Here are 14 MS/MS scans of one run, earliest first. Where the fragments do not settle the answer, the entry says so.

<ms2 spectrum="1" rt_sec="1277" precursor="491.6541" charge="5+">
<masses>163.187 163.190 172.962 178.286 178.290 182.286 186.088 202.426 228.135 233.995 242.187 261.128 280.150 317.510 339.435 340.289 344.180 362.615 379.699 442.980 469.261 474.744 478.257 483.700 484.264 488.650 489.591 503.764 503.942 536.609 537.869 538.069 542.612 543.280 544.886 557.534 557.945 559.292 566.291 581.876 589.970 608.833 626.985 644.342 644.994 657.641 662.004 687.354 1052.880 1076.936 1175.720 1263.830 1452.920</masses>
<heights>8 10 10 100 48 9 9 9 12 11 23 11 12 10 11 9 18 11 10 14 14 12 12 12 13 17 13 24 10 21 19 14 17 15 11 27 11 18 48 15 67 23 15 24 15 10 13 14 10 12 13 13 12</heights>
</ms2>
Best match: VQM(+15.99)LAQAAE(+14.02)EHPLHGGTGIAHTR [less likely, 20%]; VQM(+15.99)LAQAAEE(+14.02)HPLHGGTGIAHTR [less likely, 20%]; other [about even, 60%]
The site of the modification is ambiguous.
Peak identities, assuming the first:
228.135  b2+
484.264  y4+
503.764  y10++
542.612  y15+++
559.292  b5+
566.291  y16+++
589.970  y17+++
608.833  y12++
687.354  b6+

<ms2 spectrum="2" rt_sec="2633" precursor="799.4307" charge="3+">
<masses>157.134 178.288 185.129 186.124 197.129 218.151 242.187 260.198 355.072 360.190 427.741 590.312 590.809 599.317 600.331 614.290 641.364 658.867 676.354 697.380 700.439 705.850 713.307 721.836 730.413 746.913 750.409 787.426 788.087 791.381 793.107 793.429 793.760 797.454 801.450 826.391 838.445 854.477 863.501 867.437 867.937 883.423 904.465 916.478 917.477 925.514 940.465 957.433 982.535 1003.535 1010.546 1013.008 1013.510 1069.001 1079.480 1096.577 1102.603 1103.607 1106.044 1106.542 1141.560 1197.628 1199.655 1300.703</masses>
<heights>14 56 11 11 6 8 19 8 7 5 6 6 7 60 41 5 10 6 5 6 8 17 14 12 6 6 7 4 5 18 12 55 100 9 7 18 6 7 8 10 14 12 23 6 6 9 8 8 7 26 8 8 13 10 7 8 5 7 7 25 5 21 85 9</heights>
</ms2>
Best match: SSGKPAIGVGAGNTPVVIDETADIK [almost certain, 99%]
Chemical formula: C103H174N28O37
Precursor error: +4.5 ppm
Explained intensity: 64%
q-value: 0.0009
Specificity: one end was not made by the enzyme
Peak identities:
157.134  internal AI-CO
185.129  internal AI
186.124  internal GK
197.129  internal PV
242.187  y2-H2O+
260.198  y2+
360.190  b4+
427.741  b10++
590.312  b14-H2O++
590.809  b14-NH3++
599.317  b14++
600.331  y11++
641.364  b7+
676.354  y6+
697.380  b16++
746.913  b17++
791.381  y7+
793.429  precursor-H2O+++
793.760  precursor-NH3+++
797.454  b9+
854.477  b10+
904.465  y8+
916.478  b20-H2O++
925.514  b11+
982.535  b12+
1003.535  y9+
1010.546  y21-NH3++
1096.577  b13+
1102.603  y10+
1197.628  b14+
1199.655  y11+
1300.703  y12+

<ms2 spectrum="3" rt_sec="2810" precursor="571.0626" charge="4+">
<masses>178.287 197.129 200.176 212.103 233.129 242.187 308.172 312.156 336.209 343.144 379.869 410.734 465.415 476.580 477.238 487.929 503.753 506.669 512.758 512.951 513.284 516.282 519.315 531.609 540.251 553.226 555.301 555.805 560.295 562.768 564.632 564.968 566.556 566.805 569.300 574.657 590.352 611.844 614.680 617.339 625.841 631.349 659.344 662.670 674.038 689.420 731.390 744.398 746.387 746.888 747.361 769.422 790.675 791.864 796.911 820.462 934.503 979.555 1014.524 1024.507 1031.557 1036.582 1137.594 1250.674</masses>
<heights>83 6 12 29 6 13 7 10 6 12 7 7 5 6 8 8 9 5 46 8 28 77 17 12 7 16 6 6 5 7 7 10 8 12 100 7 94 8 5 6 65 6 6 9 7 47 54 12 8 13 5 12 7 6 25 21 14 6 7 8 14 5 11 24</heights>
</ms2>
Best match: AHVKGE(+14.02)STEALLPNMVATSLAK [less likely, 20%]; AHVKGESTE(+14.02)ALLPNMVATSLAK [less likely, 20%]; other [about even, 60%]
The site of the modification is ambiguous.
Peak identities, assuming the first:
212.103  internal PN
308.172  b3+
336.209  y7-H2O++
343.144  internal PNM
379.869  b11+++
410.734  y8++
477.238  b9++
487.929  b14+++
503.753  b10-H2O++
512.758  b10++
516.282  y10++
519.315  y5+
531.609  b15+++
560.295  b11-H2O++
564.632  b16+++
564.968  b16+++ isotope
566.556  precursor-H2O++++
566.805  precursor-NH3++++
569.300  b11++
590.352  y6+
625.841  b12++
689.420  y7+
731.390  b14++
796.911  b15++
820.462  y8+
934.503  y9+
1014.524  y10-NH3+
1024.507  b10+
1031.557  y10+
1137.594  b11+
1250.674  b12+

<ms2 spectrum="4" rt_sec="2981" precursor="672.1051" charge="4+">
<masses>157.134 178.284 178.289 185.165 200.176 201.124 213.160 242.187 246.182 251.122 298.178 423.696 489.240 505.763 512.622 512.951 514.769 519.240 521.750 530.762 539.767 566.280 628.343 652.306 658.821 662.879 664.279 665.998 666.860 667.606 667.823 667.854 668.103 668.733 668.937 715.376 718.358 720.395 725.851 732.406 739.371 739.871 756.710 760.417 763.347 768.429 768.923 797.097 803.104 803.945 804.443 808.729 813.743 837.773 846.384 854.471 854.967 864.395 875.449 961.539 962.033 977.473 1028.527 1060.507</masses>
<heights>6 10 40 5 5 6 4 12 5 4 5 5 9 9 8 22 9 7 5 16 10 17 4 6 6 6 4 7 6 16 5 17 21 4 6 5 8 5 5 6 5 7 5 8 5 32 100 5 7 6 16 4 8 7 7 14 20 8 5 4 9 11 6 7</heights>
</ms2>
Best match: MFQQEVTITAPN(+0.98)GLHTRPAAQFVK [highly likely, 90%]
Chemical formula: C120H189N33O35S
Precursor error: +6.3 ppm
Explained intensity: 46%
Peak identities:
201.124  internal VT
246.182  y2+
251.122  a2+
512.951  y14+++
662.879  y12++
664.279  b5+
667.606  precursor-H2O++++
667.854  precursor-NH3++++
668.103  precursor-NH3++++ isotope
720.395  y13++
760.417  y21+++
763.347  b6+
768.923  y14++
803.104  y22+++
804.443  y15++
846.384  b7-H2O+
854.967  y16++
864.395  b7+
962.033  y18++
977.473  b8+
1060.507  b9-H2O+

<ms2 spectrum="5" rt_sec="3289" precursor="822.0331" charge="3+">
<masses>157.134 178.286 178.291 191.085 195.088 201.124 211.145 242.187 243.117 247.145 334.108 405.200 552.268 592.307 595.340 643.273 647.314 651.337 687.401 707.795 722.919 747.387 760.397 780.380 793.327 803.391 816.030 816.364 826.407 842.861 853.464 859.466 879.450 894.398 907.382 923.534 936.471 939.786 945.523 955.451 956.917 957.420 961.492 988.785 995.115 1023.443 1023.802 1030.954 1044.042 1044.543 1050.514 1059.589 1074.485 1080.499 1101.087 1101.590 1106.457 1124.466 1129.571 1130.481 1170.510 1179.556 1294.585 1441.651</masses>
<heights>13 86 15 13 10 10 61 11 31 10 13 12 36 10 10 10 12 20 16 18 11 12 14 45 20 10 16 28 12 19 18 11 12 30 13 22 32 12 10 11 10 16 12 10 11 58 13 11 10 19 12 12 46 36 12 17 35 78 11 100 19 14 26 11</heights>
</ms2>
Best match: VHDLNEDAEFDENGVEVFDE(+14.02)K [about even, 60%]; VHDLNEDAEFDENGVEVFD(+14.02)EK [less likely, 25%]
The site of the modification is ambiguous.
Peak identities, assuming the first:
405.200  y3+
552.268  y4+
643.273  b11++
651.337  y5+
707.795  b12++
780.380  y6+
793.327  b14++
816.030  precursor-H2O+++
816.364  precursor-NH3+++
842.861  b15++
879.450  y7+
894.398  b8+
907.382  b16++
936.471  y8+
956.917  b17++
957.420  b17++ isotope
1023.443  b9+
1050.514  y9+
1170.510  b10+
1179.556  y10+
1294.585  y11+
1441.651  y12+

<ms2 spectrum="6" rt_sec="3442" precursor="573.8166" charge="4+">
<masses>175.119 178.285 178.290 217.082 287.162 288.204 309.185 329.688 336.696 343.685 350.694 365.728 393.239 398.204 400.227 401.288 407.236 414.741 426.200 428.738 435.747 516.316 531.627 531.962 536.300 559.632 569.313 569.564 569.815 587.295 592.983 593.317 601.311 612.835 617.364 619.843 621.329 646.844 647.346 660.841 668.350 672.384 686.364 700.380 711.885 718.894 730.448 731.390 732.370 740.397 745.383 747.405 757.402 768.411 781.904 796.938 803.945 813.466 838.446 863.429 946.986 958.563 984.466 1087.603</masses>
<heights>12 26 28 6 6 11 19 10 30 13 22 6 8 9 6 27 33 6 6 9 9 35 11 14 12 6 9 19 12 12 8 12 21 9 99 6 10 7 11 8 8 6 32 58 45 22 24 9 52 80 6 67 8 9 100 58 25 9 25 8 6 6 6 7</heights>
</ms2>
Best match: GE(+14.02)RPFVLGPTHEEVITDLIR [about even, 55%]; GER(+14.02)PFVLGPTHEEVITDLIR [less likely, 25%]; other [less likely, 20%]
The site of the modification is ambiguous.
Peak identities, assuming the first:
175.119  y1+
217.082  internal TD
288.204  y2+
309.185  y5++
350.694  b6++
365.728  y6++
401.288  y3+
407.236  b7++
435.747  b8++
516.316  y4+
531.627  y14+++
531.962  y14+++ isotope
569.313  precursor-H2O++++
569.564  precursor-NH3++++
569.815  precursor-NH3++++ isotope
592.983  b16+++
593.317  b16+++ isotope
601.311  b5+
612.835  y10++
617.364  y5+
672.384  a6+
700.380  b6+
711.885  y12++
730.448  y6+
731.390  y13-H2O++
732.370  b13++
740.397  y13++
781.904  b14++
796.938  y14++
813.466  b7+
838.446  b15++
958.563  y8+
1087.603  y9+

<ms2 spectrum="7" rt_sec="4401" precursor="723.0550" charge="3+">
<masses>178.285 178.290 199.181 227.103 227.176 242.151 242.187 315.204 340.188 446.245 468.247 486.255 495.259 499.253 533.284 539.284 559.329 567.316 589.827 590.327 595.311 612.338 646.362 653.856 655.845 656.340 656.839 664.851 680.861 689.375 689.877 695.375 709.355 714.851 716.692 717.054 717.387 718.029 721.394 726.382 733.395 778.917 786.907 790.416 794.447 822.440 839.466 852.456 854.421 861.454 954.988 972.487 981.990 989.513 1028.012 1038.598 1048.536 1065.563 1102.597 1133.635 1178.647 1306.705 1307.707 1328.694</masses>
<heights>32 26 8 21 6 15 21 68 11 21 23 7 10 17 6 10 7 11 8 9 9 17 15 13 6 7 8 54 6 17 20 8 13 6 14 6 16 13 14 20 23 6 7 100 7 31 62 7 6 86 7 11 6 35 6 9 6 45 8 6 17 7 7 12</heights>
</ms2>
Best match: AGLNE(+14.02)INLPELQAGSSIMPAK [highly likely, 85%]; other [less likely, 15%]
Chemical formula: C94H159N25O31S
Precursor error: +3.6 ppm
Explained intensity: 74%
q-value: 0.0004
Peak identities:
227.103  internal PE
242.151  b3+
315.204  y3+
340.188  internal LPE
446.245  y4+
468.247  internal PELQ
486.255  y10-H2O++
495.259  y10++
499.253  b5+
539.284  internal PELQA
559.329  y5+
595.311  b6-NH3+
612.338  b6+
646.362  y6+
655.845  y13-H2O++
656.340  y13-NH3++
656.839  y13-NH3++ isotope
664.851  y13++
709.355  b7-NH3+
717.054  precursor-H2O+++
717.387  precursor-NH3+++
721.394  y14++
726.382  b7+
733.395  y7+
790.416  y8+
822.440  b8-NH3+
839.466  b8+
861.454  y9+
954.988  y18-NH3++
972.487  y10-NH3+
989.513  y10+
1065.563  b10+
1102.597  y11+
1178.647  b11+
1306.705  b12+
1307.707  b12+ isotope
1328.694  y13+

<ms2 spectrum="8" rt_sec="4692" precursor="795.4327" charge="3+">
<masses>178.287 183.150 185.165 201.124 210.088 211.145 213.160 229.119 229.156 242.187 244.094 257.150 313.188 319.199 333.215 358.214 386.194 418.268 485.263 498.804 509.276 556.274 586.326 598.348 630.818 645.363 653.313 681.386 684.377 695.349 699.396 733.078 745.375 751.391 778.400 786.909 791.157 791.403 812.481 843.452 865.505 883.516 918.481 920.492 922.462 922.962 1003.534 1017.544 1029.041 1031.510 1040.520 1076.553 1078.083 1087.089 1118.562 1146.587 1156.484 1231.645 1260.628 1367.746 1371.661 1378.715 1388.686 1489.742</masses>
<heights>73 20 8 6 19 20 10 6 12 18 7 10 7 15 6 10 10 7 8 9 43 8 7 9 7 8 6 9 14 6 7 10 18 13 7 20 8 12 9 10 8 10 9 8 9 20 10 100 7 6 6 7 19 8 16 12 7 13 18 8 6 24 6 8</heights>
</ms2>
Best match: IE(+14.02)EVLTLALQNEPSGMQVVTAK [highly likely, 85%]; other [less likely, 15%]
Chemical formula: C104H178N26O35S
Precursor error: +3.9 ppm
Explained intensity: 49%
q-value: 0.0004
Peak identities:
185.165  internal VL-CO
201.124  y2-NH3+
213.160  internal VL
229.119  internal EV
229.156  a2+
244.094  internal NE
257.150  b2+
313.188  internal ALQ
319.199  y3+
386.194  b3+
418.268  y4+
485.263  b4+
509.276  y10++
598.348  b5+
630.818  y12++
681.386  b6-H2O+
699.396  b6+
751.391  y14++
778.400  y15-NH3++
786.909  y15++
812.481  b7+
843.452  y16++
865.505  b8-H2O+
883.516  b8+
920.492  y9+
1017.544  y10+
1146.587  y11+
1260.628  y12+
1367.746  b12+
1371.661  y13-NH3+
1388.686  y13+

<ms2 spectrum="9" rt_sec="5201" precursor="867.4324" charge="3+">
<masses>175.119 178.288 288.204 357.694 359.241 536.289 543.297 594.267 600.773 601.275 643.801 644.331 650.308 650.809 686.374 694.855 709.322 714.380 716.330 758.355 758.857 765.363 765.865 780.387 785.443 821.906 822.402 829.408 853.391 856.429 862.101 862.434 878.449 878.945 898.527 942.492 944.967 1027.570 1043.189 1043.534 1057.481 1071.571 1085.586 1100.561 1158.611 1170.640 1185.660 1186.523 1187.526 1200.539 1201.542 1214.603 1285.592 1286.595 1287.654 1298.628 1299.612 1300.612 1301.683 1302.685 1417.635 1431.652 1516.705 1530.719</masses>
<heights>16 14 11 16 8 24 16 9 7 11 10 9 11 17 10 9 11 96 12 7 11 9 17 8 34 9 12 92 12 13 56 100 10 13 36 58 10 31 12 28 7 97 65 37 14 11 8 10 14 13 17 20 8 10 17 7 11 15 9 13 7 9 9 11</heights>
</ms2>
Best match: LHNMEDLFGE(+14.02)VMVPTEEVVEIR [about even, 40%]; other [about even, 60%]
Peak identities:
175.119  y1+
288.204  y2+
536.289  y9++
600.773  b10++
650.308  b11++
650.809  b11++ isotope
765.363  b13++
853.391  b7+
1057.481  b9+
1071.571  y9+
1170.640  y10+
1200.539  b10+
1201.542  b10+ isotope
1299.612  b11+
1300.612  b11+ isotope
1301.683  y11+
1302.685  y11+ isotope

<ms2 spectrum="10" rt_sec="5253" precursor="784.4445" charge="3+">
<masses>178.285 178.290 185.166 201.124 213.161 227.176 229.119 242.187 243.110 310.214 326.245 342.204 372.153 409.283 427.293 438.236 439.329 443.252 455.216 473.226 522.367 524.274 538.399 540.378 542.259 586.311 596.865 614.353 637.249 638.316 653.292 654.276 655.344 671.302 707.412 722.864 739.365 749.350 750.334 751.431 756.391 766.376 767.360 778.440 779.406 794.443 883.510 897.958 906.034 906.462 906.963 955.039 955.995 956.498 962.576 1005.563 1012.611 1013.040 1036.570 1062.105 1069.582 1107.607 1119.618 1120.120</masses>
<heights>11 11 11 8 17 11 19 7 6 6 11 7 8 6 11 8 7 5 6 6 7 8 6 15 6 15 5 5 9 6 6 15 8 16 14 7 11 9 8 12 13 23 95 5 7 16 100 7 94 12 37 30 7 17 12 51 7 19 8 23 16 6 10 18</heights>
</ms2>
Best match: IDITE(+14.02)PSIEETVQIINGLKPK [about even, 40%]; other [about even, 60%]
Peak identities:
201.124  a2+
229.119  b2+
342.204  b3+
443.252  b4+
473.226  internal DITE(+14.02)
586.311  b5+
778.440  precursor-H2O+++
883.510  y16++
955.039  y17++
1005.563  y18++
1062.105  y19++
1119.618  y20++
1120.120  y20++ isotope

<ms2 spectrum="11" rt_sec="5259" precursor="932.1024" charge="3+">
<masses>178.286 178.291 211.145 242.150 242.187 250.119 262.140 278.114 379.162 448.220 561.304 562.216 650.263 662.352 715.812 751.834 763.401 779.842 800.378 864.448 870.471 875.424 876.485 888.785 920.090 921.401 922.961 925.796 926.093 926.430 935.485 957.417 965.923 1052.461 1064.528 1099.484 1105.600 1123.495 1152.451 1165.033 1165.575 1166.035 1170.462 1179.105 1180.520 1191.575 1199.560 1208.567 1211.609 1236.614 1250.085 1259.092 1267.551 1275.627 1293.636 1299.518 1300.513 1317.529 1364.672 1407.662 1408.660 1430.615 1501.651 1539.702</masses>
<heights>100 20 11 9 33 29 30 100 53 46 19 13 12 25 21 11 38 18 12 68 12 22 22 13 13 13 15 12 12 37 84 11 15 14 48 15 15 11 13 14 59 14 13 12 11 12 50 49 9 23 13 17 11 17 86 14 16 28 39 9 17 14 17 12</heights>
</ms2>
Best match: NYTPYEGDE(+14.02)SFLAGATEATTTLWDK [less likely, 35%]; NYTPYE(+14.02)GDESFLAGATEATTTLWDK [less likely, 35%]; NYTPYEGD(+14.02)ESFLAGATEATTTLWDK [less likely, 15%]; other [less likely, 15%]
The site of the modification is ambiguous.
Peak identities, assuming the first:
242.150  internal LAG
250.119  a2+
262.140  y2+
278.114  b2+
379.162  b3+
448.220  y3+
561.304  y4+
562.216  internal PYEGD
662.352  y5+
763.401  y6+
864.448  y7+
926.093  precursor-H2O+++
926.430  precursor-NH3+++
935.485  y8+
1064.528  y9+
1152.451  b10-H2O+
1165.575  y10+
1170.462  b10+
1199.560  y22-H2O++
1208.567  y22++
1236.614  y11+
1250.085  y23-H2O++
1259.092  y23++
1275.627  y12-H2O+
1293.636  y12+
1299.518  b11-H2O+
1300.513  b11-NH3+
1317.529  b11+
1364.672  y13+
1430.615  b12+
1501.651  b13+

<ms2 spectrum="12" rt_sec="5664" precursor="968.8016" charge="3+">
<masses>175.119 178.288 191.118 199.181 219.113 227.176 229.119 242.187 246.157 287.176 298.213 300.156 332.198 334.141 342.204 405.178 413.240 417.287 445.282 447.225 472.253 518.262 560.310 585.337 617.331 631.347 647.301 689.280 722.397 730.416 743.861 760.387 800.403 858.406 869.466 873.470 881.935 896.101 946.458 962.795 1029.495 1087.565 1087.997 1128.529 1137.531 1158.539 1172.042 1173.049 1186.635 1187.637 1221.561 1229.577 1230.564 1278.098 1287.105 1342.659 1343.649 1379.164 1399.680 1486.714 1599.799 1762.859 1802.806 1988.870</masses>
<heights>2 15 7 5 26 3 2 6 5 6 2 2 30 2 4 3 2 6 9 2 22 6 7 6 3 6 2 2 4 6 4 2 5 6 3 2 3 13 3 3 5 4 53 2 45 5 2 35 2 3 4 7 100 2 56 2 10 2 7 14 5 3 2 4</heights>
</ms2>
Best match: FAIIDAVN(-17.03)GEEYLSGLAEC(+57.02)FHLPEAR [more likely than not, 70%]; other [less likely, 30%]
Peak identities:
175.119  y1+
191.118  a2+
199.181  internal II-CO
219.113  b2+
227.176  internal II
229.119  internal ID
246.157  y2+
298.213  internal AII
300.156  internal IDA
332.198  b3+
342.204  internal IID
413.240  internal AIID
417.287  a4+
445.282  b4+
472.253  y4+
560.310  b5+
585.337  y5+
631.347  b6+
722.397  y6+
730.416  b7+
743.861  y13++
800.403  y14++
858.406  y23+++
869.466  y7+
881.935  y15++
896.101  y24+++
946.458  y16++
962.795  precursor-H2O+++
1029.495  y8+
1087.997  y19++
1128.529  y20-H2O++
1137.531  y20++
1158.539  y9+
1173.049  y21++
1221.561  y22-H2O++
1229.577  y10+
1230.564  y22++
1278.098  y23-H2O++
1287.105  y23++
1342.659  y11+
1343.649  y24++
1379.164  y25++
1399.680  y12+
1486.714  y13+
1599.799  y14+
1762.859  y15+

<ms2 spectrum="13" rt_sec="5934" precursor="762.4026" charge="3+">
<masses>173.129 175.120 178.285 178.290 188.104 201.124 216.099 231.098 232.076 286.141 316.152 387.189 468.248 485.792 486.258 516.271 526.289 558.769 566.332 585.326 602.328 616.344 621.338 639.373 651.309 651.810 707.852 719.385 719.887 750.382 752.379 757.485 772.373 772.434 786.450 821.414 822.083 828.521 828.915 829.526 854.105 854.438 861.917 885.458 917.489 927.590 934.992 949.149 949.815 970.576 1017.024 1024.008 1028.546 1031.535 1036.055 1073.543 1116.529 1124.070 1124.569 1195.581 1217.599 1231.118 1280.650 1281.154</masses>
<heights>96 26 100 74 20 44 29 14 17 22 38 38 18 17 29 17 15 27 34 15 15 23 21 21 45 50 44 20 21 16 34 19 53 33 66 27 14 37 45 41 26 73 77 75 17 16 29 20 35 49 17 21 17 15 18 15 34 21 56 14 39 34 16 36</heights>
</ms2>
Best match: NTPVSELITLGENMGLE(+14.02)NLAR [less likely, 35%]; other [more likely than not, 65%]
Peak identities:
175.120  y1+
188.104  a2+
216.099  b2+
516.271  y9++
616.344  y5+
707.852  y13-NH3++
786.450  y7+
885.458  y16-NH3++
917.489  y8+
1031.535  y9+
1217.599  y11+

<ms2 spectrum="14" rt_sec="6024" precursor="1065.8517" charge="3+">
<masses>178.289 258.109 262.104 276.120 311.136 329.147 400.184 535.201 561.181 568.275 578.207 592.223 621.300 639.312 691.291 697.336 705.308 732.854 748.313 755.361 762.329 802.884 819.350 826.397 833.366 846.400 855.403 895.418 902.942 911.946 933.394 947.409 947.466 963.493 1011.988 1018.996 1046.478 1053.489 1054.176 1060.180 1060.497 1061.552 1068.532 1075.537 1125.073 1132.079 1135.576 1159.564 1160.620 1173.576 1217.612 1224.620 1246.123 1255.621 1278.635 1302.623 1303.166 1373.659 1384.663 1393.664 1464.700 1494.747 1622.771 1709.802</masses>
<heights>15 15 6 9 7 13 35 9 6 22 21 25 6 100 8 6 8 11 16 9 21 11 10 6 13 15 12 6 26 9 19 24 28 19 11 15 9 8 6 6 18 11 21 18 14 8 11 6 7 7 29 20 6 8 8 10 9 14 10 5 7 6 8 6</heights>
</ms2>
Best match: AAGEAPAAPQVTAE(+14.02)DASASLAELLNAGLGGSDNE(+14.02) [more likely than not, 75%]; AAGEAPAAPQVTAE(+14.02)DASASLAELLNAGLGGSD(+14.02)NE [less likely, 5%]; other [less likely, 20%]
The site of the modification is ambiguous.
Peak identities, assuming the first:
258.109  y2-H2O+
276.120  y2+
311.136  b4-H2O+
329.147  b4+
400.184  b5+
535.201  y5+
568.275  b7+
592.223  y6+
621.300  b8-H2O+
639.312  b8+
705.308  y7+
762.329  y8+
833.366  y9+
947.409  y10+
963.493  b11+
1060.180  precursor-NH3+++
1060.497  y11+
1135.576  b13+
1173.576  y12+
1278.635  b14+
1302.623  y13+
1373.659  y14+
1393.664  b15+
1464.700  b16+
1622.771  b18+
1709.802  b19+

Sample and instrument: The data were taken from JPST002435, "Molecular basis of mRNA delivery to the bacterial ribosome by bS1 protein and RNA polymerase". The sample originates from Escherichia coli. Whole-cell cross-linking of E. coli, RpoB pull-down, digestion, peptide size-exclusion chromatography fractionation; LC-MS/MS on Orbitrap Fusion Lumos. Experimental condition: fraction: peptide SEC fraction 7. The sample was digested using trypsin. Mass spectrometer Orbitrap Fusion Lumos, fragmentation HCD.